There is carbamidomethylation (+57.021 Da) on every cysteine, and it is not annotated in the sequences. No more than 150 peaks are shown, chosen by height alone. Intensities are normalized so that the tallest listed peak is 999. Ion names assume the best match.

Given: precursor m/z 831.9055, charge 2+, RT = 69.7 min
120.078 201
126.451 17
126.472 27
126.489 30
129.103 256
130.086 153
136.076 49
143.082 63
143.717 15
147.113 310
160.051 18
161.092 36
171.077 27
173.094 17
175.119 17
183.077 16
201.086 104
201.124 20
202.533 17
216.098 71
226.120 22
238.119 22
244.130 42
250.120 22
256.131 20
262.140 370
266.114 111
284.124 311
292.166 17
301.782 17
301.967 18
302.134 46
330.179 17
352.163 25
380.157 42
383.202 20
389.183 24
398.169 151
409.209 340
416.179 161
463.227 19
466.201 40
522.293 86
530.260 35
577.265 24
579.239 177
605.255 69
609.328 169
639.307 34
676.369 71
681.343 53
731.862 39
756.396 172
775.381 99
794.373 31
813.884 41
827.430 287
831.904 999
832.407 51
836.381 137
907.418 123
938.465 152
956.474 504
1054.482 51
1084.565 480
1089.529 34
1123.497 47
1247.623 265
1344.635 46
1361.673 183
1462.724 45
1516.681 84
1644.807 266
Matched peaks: parent 2+ (831.904), y8 (956.474), y9 (1084.565), y2 (262.140), y3 (409.209), b3-H2O (284.124), y1 (147.113), y7 (827.430), y10 (1247.623), y1-H2O (129.103), y11 (1361.673), b5 (579.239), y6 (756.396), y5 (609.328), b4 (416.179), y1-NH3 (130.086), y8-H2O (938.465), b4-H2O (398.169), b7 (836.381), b8 (907.418), b2 (201.086), y13 2+ (775.381), y4 (522.293), b13 (1516.681), int(TN) (216.098), y11 2+ (681.343), parent 2+ isotope (832.407), b9 (1054.482), imm(Y) (136.076), b10-H2O (1123.497), b3 (302.134), y11-NH3 (1344.635), y12 (1462.724), y2-H2O (244.130), y12 2+ (731.862), int(SL) (201.124), int(YK) (292.166), a2 (173.094), b2-H2O (183.077)
Sequence: [+42.0106]-ASTNYKEAFSLFDK, 99%
PTMs: acetylation on the N-terminus
Calculated mass: 1661.7937 Da
Error: +1.6 ppm
Matched intensity: 82%
Protein match: Calmodulin (SMACR_04743, A0A8S9A6H6)
Residues: 2-15
Neutral mass: 1661.796 Da
Order not fixed by the main ion series: none

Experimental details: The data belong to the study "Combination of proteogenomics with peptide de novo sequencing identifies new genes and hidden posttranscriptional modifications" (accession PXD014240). Organism(s): Sordaria macrospora. Proteins were subjected to digestion with trypsin.